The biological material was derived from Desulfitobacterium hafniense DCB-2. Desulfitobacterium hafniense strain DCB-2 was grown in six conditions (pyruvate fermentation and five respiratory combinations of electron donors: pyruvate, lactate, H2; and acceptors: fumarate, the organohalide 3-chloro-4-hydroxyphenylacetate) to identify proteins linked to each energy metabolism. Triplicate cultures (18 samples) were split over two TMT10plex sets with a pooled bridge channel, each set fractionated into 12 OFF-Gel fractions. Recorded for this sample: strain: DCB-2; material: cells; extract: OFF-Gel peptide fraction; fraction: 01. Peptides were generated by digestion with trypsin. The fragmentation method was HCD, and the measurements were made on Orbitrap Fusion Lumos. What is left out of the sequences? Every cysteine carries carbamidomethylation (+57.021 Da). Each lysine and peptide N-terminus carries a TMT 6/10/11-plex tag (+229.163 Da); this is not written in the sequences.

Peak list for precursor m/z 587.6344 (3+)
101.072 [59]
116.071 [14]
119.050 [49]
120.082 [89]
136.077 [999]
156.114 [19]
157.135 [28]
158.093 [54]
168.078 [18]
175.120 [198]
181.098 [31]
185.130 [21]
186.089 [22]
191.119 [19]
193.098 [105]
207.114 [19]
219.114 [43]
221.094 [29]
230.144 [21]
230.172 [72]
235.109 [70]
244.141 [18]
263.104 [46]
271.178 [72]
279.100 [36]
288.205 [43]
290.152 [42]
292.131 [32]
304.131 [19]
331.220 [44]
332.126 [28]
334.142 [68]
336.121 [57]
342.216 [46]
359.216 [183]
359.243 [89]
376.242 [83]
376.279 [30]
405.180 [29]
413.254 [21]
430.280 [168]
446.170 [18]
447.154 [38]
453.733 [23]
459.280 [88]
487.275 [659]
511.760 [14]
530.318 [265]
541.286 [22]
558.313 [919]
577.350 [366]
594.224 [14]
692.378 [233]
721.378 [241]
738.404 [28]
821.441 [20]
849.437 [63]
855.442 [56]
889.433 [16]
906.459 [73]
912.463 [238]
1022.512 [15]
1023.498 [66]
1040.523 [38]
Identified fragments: y1 +R = 175.120; y2 +L = 288.205; y3 +A = 359.243; y4 +A = 430.280; y5 +F = 577.350; y6 +D = 692.378; y7 +Y = 855.442; y8 +G = 912.463; y9 +Q = 1040.523; b1 +E = 359.216; b2 +Q = 487.275; b3 +A = 558.313; b4 +Y = 721.378; b5 +Q = 849.437; b6 +G = 906.459; y1-NH3 = 158.093; y2-NH3 = 271.178; y3-NH3 = 342.216; y4-NH3 = 413.254; y9-H2O = 1022.512; y9-NH3 = 1023.498; y9-H2O++ = 511.760; b3-NH3 = 541.286; b6-NH3 = 889.433; a1 = 331.220; a2 = 459.280; a3 = 530.318; a5 = 821.441; internal AL-CO = 157.135; internal AL = 185.130; internal QG = 186.089; internal FA-CO = 191.119; internal GY-CO = 193.098; internal AY-CO = 207.114; internal FA = 219.114; internal GY = 221.094; internal AY = 235.109; internal DF = 263.104; internal YD = 279.100; internal FAA = 290.152; internal YQ = 292.131; internal DFA = 334.142; internal GYD = 336.121; internal DFAA = 405.180; imm(Q) = 101.072; imm(F) = 120.082; imm(Y) = 136.077; tag ion = 230.172
Match: EQAYQGYDFAALR (confident)
Mods: only the fixed ones
Molecular formula: C77[13C]4H118N19[15N]O24
Mass error: +4.6 ppm
Share of listed intensity explained: 93%
Protein match: 4Fe-4S ferredoxin-type domain-containing protein (Dhaf_3083, B8G045)
Stretches of unproven order: none